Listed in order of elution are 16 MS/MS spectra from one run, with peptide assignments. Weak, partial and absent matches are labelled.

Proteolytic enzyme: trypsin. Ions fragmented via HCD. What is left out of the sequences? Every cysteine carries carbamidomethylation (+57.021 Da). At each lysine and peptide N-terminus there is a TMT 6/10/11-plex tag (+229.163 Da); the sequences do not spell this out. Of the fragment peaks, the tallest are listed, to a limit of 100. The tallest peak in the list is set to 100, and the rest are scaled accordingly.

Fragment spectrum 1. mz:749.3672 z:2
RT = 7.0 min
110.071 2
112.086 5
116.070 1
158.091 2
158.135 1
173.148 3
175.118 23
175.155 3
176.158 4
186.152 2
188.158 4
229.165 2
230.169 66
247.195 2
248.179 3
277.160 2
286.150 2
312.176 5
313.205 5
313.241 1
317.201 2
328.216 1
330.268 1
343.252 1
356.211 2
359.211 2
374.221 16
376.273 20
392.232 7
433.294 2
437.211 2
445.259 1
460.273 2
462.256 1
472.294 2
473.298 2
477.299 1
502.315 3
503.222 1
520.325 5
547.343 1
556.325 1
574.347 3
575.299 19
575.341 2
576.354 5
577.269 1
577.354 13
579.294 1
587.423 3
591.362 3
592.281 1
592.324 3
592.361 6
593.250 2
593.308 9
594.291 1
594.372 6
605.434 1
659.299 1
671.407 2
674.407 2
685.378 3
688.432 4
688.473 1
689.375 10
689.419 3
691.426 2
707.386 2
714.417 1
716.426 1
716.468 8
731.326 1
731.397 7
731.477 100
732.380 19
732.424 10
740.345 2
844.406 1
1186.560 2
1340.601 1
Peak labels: no assignments
Possible peptides: none found

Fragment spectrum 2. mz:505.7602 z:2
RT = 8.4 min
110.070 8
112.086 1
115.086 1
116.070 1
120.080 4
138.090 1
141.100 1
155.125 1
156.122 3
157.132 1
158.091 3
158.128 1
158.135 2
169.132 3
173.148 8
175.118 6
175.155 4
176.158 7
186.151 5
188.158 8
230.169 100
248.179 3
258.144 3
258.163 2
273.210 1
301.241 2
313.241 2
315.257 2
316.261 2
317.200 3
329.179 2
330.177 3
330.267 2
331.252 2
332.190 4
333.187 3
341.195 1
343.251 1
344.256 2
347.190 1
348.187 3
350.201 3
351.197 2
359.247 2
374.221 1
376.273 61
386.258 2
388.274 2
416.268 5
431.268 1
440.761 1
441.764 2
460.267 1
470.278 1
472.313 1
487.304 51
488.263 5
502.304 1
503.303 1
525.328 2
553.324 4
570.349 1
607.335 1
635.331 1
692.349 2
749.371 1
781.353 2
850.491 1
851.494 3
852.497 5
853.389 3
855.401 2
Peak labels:
112.086 immonium R-17
120.080 immonium F
158.091 y(1)-17
175.118 y(1)
230.169 cleaved tag
317.200 b(1)
374.221 b(2)
460.267 a(3)
488.263 b(3)
607.335 a(4)
635.331 b(4)
692.349 b(5)
749.371 b(6)
Possible peptides: {"SGNFGGSR": "good, 90%"}

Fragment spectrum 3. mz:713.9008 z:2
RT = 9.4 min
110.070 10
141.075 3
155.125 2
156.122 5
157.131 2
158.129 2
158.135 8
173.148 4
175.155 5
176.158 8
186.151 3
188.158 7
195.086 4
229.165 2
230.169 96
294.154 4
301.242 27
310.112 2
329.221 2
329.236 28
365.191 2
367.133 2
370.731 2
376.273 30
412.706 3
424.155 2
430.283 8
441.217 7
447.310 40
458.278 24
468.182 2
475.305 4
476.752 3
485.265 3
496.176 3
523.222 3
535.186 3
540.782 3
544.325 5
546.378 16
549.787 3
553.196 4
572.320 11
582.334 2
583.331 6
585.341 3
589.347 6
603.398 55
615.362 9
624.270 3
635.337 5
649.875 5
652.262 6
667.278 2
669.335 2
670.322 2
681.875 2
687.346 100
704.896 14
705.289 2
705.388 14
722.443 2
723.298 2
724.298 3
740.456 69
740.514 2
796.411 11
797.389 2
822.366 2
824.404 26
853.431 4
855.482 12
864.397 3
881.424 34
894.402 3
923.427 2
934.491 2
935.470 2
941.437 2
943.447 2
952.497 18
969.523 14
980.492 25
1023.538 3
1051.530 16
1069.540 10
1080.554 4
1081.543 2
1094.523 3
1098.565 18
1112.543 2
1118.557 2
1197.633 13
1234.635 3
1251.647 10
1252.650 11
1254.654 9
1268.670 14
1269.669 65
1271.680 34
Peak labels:
110.070 immonium H
195.086 int HG
230.169 cleaved tag
294.154 int HGV
301.242 a(1)
310.112 int DHG
329.236 b(1)
365.191 int HGVA
367.133 int NDH
370.731 y(5)^2
376.273 y(1)
412.706 b(5)^2
424.155 int NDHG
430.283 a(2)
441.217 b(6)^2
447.310 y(2)
458.278 b(2)
476.752 y(7)-17^2
485.265 y(7)^2
496.176 int ENDH
540.782 y(8)-18^2
544.325 a(3)
546.378 y(3)
549.787 y(8)^2
572.320 b(3)
603.398 y(4)
669.335 b(4)-18
670.322 b(4)-17
687.346 b(4)
704.896 prec-18^2
705.388 prec-17^2
740.456 y(5)
796.411 a(5)
824.404 b(5)
853.431 a(6)
855.482 y(6)
864.397 b(6)-17
881.424 b(6)
952.497 y(7)-17
969.523 y(7)
980.492 b(7)
1023.538 a(8)
1051.530 b(8)
1080.554 y(8)-18
1081.543 y(8)-17
1098.565 y(8)
Possible peptides: {"VENDHGVAK": "firm, 99%"}

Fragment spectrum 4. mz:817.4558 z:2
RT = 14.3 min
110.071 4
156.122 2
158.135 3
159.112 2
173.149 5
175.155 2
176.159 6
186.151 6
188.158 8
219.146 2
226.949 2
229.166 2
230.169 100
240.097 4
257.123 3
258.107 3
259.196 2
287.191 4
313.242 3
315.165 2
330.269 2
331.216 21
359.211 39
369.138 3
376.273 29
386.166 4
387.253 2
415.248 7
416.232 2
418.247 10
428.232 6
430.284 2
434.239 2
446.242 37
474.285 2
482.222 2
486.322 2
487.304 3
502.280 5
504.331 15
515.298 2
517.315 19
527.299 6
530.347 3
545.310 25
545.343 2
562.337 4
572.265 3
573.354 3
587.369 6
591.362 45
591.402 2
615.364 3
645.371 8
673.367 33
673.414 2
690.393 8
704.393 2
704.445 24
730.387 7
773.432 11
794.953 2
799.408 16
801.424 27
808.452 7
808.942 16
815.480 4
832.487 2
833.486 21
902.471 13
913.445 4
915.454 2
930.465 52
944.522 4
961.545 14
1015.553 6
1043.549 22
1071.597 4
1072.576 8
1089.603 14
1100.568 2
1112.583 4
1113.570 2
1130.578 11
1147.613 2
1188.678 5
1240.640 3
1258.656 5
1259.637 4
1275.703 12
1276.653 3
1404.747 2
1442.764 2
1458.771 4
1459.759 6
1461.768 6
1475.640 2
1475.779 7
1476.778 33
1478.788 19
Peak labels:
230.169 cleaved tag
240.097 int QE-18
257.123 int QQ
258.107 int QE
315.165 int SVQ
331.216 a(1)
359.211 b(1)
376.273 y(1)
386.166 int QQE
418.247 a(2)
428.232 b(2)-18
446.242 b(2)
486.322 y(2)-18
487.304 y(2)-17
504.331 y(2)
517.315 a(3)
527.299 b(3)-18
545.310 b(3)
573.354 y(3)-18
591.362 y(3)
645.371 a(4)
673.367 b(4)
704.445 y(4)
773.432 a(5)
801.424 b(5)
808.452 prec-18^2
808.942 prec-17^2
815.480 y(5)-18
833.486 y(5)
902.471 a(6)
913.445 b(6)-17
930.465 b(6)
944.522 y(6)-17
961.545 y(6)
1015.553 a(7)
1043.549 b(7)
1071.597 y(7)-18
1072.576 y(7)-17
1089.603 y(7)
1130.578 b(8)
1188.678 y(8)
1275.703 y(9)
Possible peptides: {"ESVQQEISQK": "firm, 99%"}

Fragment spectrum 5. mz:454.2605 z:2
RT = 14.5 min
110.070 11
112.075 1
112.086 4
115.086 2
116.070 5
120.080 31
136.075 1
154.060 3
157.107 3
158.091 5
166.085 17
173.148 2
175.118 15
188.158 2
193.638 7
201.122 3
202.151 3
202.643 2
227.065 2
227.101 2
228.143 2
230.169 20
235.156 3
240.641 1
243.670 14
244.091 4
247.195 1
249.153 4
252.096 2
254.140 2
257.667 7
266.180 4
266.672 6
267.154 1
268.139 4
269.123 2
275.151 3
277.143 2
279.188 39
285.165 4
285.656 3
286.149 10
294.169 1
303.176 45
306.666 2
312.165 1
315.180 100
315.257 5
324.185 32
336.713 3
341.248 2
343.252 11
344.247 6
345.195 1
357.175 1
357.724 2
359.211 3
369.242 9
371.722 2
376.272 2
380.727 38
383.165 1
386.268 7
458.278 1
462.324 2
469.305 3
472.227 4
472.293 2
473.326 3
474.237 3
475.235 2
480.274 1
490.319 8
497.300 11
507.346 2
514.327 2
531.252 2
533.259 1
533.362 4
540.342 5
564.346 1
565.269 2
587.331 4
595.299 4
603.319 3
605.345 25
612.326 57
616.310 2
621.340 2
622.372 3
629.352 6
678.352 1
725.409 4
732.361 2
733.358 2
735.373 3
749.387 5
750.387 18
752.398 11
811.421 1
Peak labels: no assignments
Possible peptides: no confident match

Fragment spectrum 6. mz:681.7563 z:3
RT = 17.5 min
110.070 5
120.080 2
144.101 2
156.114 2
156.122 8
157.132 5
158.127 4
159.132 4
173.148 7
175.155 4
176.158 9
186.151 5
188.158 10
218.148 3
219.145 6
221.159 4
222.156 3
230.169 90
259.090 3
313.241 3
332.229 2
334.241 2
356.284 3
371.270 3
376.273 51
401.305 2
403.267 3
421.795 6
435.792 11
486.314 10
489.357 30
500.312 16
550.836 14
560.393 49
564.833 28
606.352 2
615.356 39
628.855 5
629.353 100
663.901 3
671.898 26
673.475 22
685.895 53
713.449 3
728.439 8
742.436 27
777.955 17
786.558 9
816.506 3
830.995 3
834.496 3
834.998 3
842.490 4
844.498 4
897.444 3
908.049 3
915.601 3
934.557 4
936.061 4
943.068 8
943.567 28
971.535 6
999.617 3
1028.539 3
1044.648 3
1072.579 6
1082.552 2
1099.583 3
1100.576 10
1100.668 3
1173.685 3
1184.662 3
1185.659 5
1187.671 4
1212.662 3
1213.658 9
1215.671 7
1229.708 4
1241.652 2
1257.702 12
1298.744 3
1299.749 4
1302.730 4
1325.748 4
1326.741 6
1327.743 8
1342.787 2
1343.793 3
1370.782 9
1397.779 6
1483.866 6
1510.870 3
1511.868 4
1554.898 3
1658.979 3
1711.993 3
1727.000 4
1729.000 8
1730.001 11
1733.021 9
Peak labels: no assignments
Possible peptides: not identified

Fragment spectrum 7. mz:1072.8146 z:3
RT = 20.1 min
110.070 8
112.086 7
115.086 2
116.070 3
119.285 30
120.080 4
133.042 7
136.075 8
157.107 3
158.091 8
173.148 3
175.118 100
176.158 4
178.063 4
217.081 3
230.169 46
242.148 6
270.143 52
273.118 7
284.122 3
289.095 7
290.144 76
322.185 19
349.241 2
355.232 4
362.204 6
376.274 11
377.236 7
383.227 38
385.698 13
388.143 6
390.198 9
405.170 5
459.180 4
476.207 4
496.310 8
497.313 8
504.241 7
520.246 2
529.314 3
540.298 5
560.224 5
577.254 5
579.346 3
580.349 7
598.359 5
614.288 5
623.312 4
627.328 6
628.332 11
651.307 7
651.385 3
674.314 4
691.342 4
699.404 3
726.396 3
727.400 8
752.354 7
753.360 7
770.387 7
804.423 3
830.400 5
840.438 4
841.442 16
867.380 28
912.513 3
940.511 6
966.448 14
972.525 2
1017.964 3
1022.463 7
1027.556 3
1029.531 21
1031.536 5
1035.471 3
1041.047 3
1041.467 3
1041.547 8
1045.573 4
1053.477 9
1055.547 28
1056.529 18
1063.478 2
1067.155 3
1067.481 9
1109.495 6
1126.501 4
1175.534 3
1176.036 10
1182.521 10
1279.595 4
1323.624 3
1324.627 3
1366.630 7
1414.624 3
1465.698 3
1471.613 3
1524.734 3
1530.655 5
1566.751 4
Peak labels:
112.086 immonium R-17
120.080 immonium F
133.042 immonium C(cam)
136.075 immonium Y
157.107 y(1)-18
158.091 y(1)-17
175.118 y(1)
230.169 cleaved tag
322.185 y(2)
362.204 a(1)
385.698 y(5)^2
390.198 b(1)
504.241 b(2)
520.246 y(8)^2
614.288 y(4)
623.312 a(3)
651.307 b(3)
752.354 b(4)
753.360 y(5)-17
770.387 y(5)
867.380 b(5)
966.448 b(6)
1017.964 y(17)^2
1022.463 y(8)-17
1035.471 b(7)-18
1053.477 b(7)
1109.495 y(9)-17
1175.534 y(20)^2
1182.521 b(8)
1279.595 y(11)-17
1366.630 y(12)-17
1465.698 y(13)-17
1566.751 y(14)-17
Possible peptides: {"CNFTDVSECQYTVSGLSPGDRYEFR": "firm, 99%"}

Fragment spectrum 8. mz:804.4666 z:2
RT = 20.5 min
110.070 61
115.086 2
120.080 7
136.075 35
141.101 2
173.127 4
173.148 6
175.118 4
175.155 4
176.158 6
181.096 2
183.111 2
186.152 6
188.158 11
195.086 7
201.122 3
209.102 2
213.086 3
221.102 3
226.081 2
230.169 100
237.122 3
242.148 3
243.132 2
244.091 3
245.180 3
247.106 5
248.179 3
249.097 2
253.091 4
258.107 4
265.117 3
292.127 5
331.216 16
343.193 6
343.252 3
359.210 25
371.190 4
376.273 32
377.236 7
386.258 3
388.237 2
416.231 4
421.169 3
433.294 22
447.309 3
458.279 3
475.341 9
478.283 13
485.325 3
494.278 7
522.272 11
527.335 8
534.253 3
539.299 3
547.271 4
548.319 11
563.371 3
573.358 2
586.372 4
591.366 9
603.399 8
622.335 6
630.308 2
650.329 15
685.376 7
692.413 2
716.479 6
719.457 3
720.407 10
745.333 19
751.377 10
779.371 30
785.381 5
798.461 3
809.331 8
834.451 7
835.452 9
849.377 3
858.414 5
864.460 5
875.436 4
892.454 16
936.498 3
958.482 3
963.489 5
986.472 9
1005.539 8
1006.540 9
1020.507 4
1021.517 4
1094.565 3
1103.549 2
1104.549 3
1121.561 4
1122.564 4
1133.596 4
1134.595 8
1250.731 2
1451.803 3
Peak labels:
136.075 immonium Y
230.169 cleaved tag
331.216 a(1)
359.210 b(1)
371.190 int QEL
376.273 y(1)
421.169 int YQE
475.341 y(2)
494.278 a(2)
522.272 b(2)
534.253 int YQEL
586.372 y(3)-17
603.399 y(3)
622.335 a(3)
650.329 b(3)
716.479 y(4)
751.377 a(4)
779.371 b(4)
864.460 a(5)
875.436 b(5)-17
892.454 b(5)
1005.539 b(6)
1006.540 b(6)+i
1133.596 b(7)
Possible peptides: {"EYQELLQVK": "firm, 99%"}

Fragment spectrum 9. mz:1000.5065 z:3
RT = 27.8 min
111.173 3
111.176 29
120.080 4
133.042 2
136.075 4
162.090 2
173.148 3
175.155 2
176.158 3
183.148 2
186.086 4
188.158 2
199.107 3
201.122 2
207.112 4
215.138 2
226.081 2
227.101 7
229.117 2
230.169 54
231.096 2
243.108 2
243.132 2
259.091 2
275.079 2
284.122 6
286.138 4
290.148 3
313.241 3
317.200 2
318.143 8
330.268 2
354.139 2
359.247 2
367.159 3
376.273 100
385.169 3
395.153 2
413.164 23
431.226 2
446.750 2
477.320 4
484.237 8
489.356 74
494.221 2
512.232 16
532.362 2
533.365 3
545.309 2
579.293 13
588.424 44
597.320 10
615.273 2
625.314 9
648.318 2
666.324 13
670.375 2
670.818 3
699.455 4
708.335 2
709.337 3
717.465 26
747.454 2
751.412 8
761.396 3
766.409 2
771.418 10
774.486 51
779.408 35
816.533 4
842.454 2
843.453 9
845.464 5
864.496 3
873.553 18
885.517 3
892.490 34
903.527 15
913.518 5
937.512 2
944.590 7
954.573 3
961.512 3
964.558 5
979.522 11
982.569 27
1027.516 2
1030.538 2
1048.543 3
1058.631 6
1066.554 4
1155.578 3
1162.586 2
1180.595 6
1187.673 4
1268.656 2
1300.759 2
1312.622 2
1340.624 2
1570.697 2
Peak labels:
120.080 immonium F
133.042 immonium C(cam)
186.086 int NA
201.122 int SL
215.138 int EL-28
229.117 int VE
230.169 cleaved tag
231.096 int TE
243.108 int NAG
243.132 int EL
259.091 int EE
275.079 int NC
286.138 int GVE
317.200 b(1)
359.247 y(1)-17
376.273 y(1)
489.356 y(2)
579.293 b(3)
588.424 y(3)
648.318 b(4)-18
666.324 b(4)
699.455 y(4)-18
717.465 y(4)
751.412 a(5)
761.396 b(5)-18
779.408 b(5)
816.533 y(5)
864.496 a(6)
873.553 y(6)
892.490 b(6)
944.590 y(7)
961.512 b(7)-18
979.522 b(7)
1048.543 b(8)-18
1058.631 y(8)
1066.554 b(8)
1162.586 b(9)-18
1180.595 b(9)
1187.673 y(9)
1300.759 y(10)
1312.622 a(10)
1340.624 b(10)
Possible peptides: {"SFDSLISSNCTEELENAGVEVLK": "firm, 99%"}

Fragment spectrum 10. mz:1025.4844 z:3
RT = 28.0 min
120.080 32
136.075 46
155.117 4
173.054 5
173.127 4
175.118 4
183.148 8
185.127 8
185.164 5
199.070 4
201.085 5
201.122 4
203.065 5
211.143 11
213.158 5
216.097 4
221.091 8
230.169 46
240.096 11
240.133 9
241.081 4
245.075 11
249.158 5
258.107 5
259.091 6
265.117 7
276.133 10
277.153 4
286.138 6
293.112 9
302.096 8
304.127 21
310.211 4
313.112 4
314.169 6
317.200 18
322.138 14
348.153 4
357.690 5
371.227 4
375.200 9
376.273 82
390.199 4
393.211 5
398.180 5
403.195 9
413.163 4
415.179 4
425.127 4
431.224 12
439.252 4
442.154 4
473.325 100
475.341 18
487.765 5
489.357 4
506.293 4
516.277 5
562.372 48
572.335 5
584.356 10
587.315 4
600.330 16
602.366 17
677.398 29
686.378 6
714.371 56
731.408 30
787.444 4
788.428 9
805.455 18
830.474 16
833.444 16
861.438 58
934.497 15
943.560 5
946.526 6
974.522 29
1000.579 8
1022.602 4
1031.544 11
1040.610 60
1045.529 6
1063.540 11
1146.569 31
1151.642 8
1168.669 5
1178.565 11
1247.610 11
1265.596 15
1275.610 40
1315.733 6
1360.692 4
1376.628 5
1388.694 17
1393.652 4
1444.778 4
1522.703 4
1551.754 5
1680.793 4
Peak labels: no assignments
Possible peptides: no confident match

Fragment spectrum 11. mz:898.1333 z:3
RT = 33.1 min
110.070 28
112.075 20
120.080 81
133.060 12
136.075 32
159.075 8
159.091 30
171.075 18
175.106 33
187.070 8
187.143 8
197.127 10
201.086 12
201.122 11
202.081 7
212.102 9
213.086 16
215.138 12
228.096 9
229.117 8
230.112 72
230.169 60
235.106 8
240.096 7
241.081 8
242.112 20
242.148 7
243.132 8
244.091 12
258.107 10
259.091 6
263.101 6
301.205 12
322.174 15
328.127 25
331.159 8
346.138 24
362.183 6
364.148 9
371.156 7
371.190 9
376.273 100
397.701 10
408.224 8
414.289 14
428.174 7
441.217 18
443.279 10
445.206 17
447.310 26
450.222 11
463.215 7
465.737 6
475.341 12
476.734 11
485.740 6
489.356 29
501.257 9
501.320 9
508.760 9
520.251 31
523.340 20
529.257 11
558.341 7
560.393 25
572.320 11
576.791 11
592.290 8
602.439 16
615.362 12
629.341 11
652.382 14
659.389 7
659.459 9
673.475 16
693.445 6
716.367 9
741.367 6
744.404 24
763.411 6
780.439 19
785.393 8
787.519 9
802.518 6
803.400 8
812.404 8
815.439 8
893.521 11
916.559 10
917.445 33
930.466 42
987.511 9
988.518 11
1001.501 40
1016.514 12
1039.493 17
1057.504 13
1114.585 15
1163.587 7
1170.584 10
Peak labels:
110.070 immonium H
136.075 immonium Y
212.102 int ASA-18
230.112 int ASA
230.169 cleaved tag
346.138 int YEA-18
362.183 b(5)-18^2
364.148 int YEA
371.190 b(5)^2
376.273 y(1)
397.701 b(6)-18^2
441.217 b(7)-18^2
450.222 b(7)^2
476.734 b(8)-18^2
485.740 b(8)^2
489.356 y(2)
520.251 b(9)-18^2
529.257 b(9)^2
576.791 b(10)-18^2
602.439 y(3)
673.475 y(4)
741.367 b(5)
802.518 y(5)
812.404 b(6)
1039.493 b(9)-18
1057.504 b(9)
1163.587 y(20)^2
1170.584 b(10)
Possible peptides: {"HGETSASASLLEEADYEALIK": "firm, 99%"}

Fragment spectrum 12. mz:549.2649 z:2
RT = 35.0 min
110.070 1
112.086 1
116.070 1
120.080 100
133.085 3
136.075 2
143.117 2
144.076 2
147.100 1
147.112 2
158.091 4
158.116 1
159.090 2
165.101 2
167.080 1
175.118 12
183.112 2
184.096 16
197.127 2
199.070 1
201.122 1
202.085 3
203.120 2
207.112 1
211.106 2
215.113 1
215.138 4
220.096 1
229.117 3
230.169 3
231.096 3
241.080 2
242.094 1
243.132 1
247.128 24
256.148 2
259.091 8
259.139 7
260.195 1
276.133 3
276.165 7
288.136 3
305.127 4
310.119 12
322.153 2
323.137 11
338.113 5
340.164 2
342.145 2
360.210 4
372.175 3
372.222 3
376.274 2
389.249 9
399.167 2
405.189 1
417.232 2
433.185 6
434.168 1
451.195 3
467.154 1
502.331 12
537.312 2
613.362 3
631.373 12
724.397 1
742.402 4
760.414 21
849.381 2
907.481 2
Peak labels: no assignments
Possible peptides: not identified

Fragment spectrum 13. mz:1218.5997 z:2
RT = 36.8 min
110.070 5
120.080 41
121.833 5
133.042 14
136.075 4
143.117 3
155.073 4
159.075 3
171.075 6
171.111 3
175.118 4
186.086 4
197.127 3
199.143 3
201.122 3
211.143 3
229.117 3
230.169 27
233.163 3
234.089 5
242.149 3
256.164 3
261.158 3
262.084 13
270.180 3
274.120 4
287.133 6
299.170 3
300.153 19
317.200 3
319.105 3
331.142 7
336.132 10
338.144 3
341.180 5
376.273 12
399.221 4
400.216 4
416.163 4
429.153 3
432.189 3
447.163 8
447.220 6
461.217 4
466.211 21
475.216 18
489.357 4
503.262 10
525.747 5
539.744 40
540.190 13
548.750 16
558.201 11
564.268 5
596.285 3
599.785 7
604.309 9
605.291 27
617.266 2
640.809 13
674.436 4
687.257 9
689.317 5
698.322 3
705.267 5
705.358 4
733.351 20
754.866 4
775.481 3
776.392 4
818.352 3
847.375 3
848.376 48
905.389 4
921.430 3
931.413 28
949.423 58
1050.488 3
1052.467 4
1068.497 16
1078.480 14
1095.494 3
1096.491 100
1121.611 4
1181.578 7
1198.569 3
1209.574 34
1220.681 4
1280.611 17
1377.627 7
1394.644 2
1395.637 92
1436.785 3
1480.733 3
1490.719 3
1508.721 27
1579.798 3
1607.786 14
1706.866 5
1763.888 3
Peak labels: no assignments
Possible peptides: no peptide assigned

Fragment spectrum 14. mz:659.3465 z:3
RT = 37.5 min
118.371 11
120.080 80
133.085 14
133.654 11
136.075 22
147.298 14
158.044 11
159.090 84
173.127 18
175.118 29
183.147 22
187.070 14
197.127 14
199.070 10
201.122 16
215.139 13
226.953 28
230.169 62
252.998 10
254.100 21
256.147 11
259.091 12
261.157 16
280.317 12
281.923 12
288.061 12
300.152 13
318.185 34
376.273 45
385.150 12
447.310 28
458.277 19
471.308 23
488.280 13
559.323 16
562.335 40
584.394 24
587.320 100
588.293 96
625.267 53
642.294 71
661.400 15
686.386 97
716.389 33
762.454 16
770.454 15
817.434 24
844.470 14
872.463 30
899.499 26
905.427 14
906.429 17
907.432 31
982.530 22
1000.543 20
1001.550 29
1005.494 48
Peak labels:
159.090 immonium W
175.118 y(1)
230.169 cleaved tag
458.277 b(2)
488.280 y(4)
559.323 a(3)
587.320 b(3)
686.386 b(4)
716.389 y(6)
817.434 y(7)
844.470 a(5)
872.463 b(5)
1005.494 y(9)
Possible peptides: {"EVEVWVGMTVEELAR": "firm, 98%"}

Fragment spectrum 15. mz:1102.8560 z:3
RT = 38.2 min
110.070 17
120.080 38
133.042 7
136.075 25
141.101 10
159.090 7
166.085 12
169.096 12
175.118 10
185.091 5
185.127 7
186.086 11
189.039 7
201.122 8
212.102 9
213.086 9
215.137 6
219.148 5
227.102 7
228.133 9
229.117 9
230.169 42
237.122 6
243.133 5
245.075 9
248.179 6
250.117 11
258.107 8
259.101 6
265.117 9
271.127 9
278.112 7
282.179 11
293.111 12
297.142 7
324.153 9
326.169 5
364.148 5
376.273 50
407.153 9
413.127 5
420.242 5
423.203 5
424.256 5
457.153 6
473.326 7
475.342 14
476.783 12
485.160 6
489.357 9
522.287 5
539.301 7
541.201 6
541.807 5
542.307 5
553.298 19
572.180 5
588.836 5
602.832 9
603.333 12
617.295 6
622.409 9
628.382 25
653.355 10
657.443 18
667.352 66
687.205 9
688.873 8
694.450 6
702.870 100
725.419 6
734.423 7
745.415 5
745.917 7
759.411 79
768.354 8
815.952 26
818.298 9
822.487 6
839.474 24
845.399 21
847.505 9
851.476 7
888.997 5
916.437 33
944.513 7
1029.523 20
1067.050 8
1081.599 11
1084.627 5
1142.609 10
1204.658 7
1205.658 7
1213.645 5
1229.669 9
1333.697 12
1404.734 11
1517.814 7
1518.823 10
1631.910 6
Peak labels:
120.080 immonium F
133.042 immonium C(cam)
136.075 immonium Y
230.169 cleaved tag
376.273 y(1)
475.342 y(2)
617.295 b(3)
622.409 y(3)
822.487 y(5)
845.399 b(5)
916.437 b(6)
1029.523 b(7)
Possible peptides: {"EEEVEALM[Oxidation]AGQEDSNGCINYEAFVK": "good, 90%"}

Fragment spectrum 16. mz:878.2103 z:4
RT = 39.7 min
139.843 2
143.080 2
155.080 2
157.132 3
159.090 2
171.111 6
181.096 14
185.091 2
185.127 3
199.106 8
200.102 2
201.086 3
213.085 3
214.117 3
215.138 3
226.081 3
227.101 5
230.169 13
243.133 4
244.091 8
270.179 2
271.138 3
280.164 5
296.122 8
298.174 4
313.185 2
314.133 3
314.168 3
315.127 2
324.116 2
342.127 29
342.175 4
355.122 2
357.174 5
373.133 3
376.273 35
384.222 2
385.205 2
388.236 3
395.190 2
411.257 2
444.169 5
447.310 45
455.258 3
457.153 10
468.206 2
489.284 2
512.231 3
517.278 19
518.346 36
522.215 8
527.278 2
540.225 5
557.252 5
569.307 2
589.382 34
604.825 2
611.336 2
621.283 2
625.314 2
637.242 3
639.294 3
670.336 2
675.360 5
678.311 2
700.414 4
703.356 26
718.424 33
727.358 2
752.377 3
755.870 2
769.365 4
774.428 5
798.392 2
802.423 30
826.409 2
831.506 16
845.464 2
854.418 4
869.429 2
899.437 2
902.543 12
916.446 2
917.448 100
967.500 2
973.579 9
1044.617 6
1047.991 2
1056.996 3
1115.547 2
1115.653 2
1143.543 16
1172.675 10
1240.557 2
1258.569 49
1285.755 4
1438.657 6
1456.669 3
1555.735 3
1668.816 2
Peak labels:
143.080 int AA
157.132 int IA-28
159.090 immonium W
171.111 int LG
181.096 int PT-18
185.091 int DP-28
185.127 int IA
199.106 int PT
200.102 int GAA
201.086 int AE
213.085 int DP
214.117 int AAA
215.138 int EL-28
226.081 int EN-18
227.101 int PE
230.169 cleaved tag
243.133 int EL
244.091 int EN
271.138 int GAAA
280.164 int PTV-18
296.122 int DPT-18
298.174 int PTV
313.185 int LGAA
314.133 int DPT
314.168 int IAE
315.127 int AEN
324.116 int DPE-18
342.127 int DPE
355.122 int ENE-18
357.174 int NEL
373.133 int ENE
376.273 y(1)
385.205 int AAIE
388.236 b(2)
411.257 int PTVI
444.169 int AENE
447.310 y(2)
457.153 int DPED
489.284 a(3)
517.278 b(3)
518.346 y(3)
540.225 int PEDPT
589.382 y(4)
611.336 int PTVIAE
639.294 int PEDPTV
675.360 a(4)
700.414 y(5)-18
703.356 b(4)
718.424 y(5)
774.428 a(5)
802.423 b(5)
831.506 y(6)
899.437 b(6)-18
902.543 y(7)
917.448 b(6)
973.579 y(8)
1044.617 y(9)
1115.547 a(8)
1115.653 y(10)
1143.543 b(8)
1172.675 y(11)
1240.557 b(9)-18
1258.569 b(9)
1285.755 y(12)
1438.657 b(11)-18
1456.669 b(11)
1555.735 b(12)
1668.816 b(13)
Possible peptides: {"GTEWVDPEDPTVIAENELLGAAAAIEAAAK": "firm, 99%"}